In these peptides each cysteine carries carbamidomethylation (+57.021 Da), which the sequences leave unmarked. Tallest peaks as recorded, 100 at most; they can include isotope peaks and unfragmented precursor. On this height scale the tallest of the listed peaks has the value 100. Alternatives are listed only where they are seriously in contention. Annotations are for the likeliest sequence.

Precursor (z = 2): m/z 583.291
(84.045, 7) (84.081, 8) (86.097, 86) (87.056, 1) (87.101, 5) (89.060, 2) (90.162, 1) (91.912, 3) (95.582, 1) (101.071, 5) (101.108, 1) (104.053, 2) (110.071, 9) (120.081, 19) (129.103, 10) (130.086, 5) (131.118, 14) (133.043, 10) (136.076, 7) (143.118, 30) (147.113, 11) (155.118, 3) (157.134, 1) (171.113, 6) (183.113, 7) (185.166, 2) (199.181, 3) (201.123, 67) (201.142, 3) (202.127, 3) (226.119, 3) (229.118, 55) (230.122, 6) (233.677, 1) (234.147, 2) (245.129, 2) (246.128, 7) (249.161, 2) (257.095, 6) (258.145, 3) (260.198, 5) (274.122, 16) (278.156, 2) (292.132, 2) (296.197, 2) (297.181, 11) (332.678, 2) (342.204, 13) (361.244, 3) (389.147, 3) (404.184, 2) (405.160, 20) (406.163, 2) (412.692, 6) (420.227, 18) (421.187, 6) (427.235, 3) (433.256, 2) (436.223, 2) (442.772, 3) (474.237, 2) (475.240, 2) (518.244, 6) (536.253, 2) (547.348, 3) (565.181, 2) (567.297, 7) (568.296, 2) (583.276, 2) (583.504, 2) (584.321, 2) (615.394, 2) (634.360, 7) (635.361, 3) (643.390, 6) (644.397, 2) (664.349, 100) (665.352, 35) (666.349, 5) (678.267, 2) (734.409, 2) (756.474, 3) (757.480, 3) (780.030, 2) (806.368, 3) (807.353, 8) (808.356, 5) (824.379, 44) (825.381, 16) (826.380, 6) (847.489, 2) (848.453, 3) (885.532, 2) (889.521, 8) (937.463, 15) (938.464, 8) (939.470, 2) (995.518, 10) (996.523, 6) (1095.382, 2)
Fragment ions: 84.081 immonium K-NH3, 86.097 immonium L/I, 87.101 immonium L/I isotope, 101.108 immonium K, 120.081 immonium F, 129.103 y1-H2O, 130.086 y1-NH3, 133.043 immonium C(cam), 147.113 y1, 201.123 a2, 202.127 a2 isotope, 229.118 b2, 230.122 b2 isotope, 245.129 int. PF, 246.128 int. LC-CO, 260.198 y2, 274.122 int. LC, 332.678 y5++, 342.204 b3, 404.184 y6-NH3++, 405.160 int. CPF, 406.163 int. CPF isotope, 412.692 y6++, 420.227 y3, 421.187 int. FCL, 518.244 int. LCPF, 567.297 y4, 568.296 y4 isotope, 664.349 y5, 665.352 y5 isotope, 807.353 y6-NH3, 808.356 y6-NH3 isotope, 824.379 y6, 825.381 y6 isotope, 826.380 y6 2nd isotope, 937.463 y7, 938.464 y7 isotope, 939.470 y7 2nd isotope
Best candidate: N[Deamidated]LLCPFCLK, probability 99%
Modifications: deamidation on N1; Chemical formula: C52H84N12O14S2; Monoisotopic mass: 1164.5671 Da; Share of listed intensity explained: 72%; Bonds covered: 7 of 8; Residues whose order the peaks leave open: N1-L2
Looks chimeric with: YIRPILQQVATALMK (3+, m/z 582.34): 278.156 y2, 433.256 b3, 634.360 y6, 643.390 b5, 756.474 b6

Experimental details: Derived from Homo sapiens. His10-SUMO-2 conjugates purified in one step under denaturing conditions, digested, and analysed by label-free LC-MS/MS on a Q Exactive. Recorded for this sample: strain: U2OS; treatment: untreated; time: 0 h; extract: His10-SUMO-2 conjugate purification (denaturing). enzyme=trypsin. Fragmentation: HCD.